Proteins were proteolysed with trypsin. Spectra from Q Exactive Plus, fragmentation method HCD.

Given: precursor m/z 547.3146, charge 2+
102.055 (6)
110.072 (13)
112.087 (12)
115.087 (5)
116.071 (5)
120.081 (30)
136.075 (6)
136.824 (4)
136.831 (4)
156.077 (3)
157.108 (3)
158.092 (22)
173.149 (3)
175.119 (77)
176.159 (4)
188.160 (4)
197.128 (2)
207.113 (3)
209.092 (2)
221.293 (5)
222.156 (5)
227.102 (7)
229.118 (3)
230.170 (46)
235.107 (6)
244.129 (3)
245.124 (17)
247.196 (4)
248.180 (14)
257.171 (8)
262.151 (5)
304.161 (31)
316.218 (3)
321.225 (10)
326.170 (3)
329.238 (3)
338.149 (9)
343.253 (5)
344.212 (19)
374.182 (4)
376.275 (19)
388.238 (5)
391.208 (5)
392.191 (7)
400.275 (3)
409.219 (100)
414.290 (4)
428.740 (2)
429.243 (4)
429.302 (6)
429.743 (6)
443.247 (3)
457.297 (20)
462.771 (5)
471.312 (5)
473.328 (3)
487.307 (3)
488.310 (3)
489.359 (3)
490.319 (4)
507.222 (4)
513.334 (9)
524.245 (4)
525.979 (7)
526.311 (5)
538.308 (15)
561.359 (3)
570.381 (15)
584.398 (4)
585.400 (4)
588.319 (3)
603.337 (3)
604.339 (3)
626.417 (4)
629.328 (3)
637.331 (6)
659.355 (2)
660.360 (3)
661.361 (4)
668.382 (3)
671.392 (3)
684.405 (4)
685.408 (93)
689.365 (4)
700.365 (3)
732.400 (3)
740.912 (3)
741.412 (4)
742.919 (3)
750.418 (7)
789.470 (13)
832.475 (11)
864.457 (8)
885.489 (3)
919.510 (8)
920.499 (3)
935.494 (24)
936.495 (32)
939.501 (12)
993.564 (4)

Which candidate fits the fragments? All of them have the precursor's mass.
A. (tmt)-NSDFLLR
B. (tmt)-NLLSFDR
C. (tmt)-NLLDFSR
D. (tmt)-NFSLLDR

The answer is C, (tmt)-NLLDFSR. b and y ions matched in the spectrum: 4 for A, 8 for B, 12 for C and 5 for D.

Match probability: 0.99
Marked peaks: y1 = 175.119 | y2 = 262.151 | y3 = 409.219 | y4 = 524.245 | y5 = 637.331 | y6 = 750.418 | b1 = 344.212 | b2 = 457.297 | b3 = 570.381 | b4 = 685.408 | b5 = 832.475 | b6 = 919.510 | y1-H2O = 157.108 | y1-NH3 = 158.092 | y2-NH3 = 245.124 | y3-H2O = 391.208 | y3-NH3 = 392.191 | y4-NH3 = 507.222 | y6-H2O = 732.400 | b4-NH3 = 668.382 | a1 = 316.218 | a2 = 429.302 | precursor-H2O(2+) = 538.308 | int(FS-CO) = 207.113 | int(LD) = 229.118 | int(FS) = 235.107 | R-NH3 immonium = 112.087 | F immonium = 120.081 | whole tag = 230.170